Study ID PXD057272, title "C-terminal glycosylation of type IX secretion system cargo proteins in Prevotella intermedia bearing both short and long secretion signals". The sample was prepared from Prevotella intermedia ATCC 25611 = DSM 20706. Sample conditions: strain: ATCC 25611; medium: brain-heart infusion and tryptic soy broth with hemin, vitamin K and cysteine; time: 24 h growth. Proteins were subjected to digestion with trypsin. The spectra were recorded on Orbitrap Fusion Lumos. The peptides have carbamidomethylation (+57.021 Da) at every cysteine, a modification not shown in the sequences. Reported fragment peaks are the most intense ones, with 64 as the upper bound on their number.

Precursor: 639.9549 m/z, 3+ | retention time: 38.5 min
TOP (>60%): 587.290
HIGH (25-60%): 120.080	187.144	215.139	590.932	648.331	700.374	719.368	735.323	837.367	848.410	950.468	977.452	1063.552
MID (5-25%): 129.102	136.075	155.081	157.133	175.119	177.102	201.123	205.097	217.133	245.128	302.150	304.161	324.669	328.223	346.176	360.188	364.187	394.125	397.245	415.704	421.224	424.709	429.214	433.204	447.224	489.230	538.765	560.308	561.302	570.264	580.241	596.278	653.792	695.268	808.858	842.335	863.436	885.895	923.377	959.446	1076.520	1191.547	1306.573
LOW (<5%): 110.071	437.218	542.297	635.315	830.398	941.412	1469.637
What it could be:
* FPGFYDDVEEASKEER [0.99]
Chemical formula: C85H120N20O31; Calculated monoisotopic mass: 1916.8428 Da; Mass error: +0.0 ppm; Backbone bonds with an ion: 15 of 15; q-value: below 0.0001; Stretches of unproven order: none
Ions assigned:
* 590.932 = y15³⁺
* 837.367 = y14²⁺
* 120.080 = imm F
* 977.452 = y8
* 848.410 = y7
* 648.331 = y5
* 719.368 = y6
* 735.323 = y12²⁺
* 136.075 = imm Y
* 217.133 = a2
* 302.150 = b3
* 304.161 = y2
* 653.792 = y11²⁺
* 808.858 = y13²⁺
* 155.081 = internal PG
* 885.895 = y15²⁺
* 1306.573 = y11
* 695.268 = internal PGFYDD
* 433.204 = y3
* 175.119 = y1
* 561.302 = y4
* 596.278 = y10²⁺
* 1076.520 = y9
* 394.125 = internal YDD
* 1191.547 = y10
* 538.765 = y9²⁺
* 842.335 = b7
* 245.128 = b2
* 580.241 = internal PGFYD
* 360.188 = y6²⁺
* 415.704 = y7-H2O²⁺
* 177.102 = internal GF-CO
* 424.709 = y7²⁺
* 489.230 = y8²⁺
* 324.669 = y5²⁺
* 959.446 = y8-H2O
* 205.097 = internal GF
* 830.398 = y7-H2O
* 941.412 = b8
* 1469.637 = y12
Probable second peptide in the scan: TLLSYIPSNNR (2+, m/z 639.35): b2 215.139, b3 328.223, y5 587.290, y6 700.374, y7 863.436, y8 950.468, y9 1063.552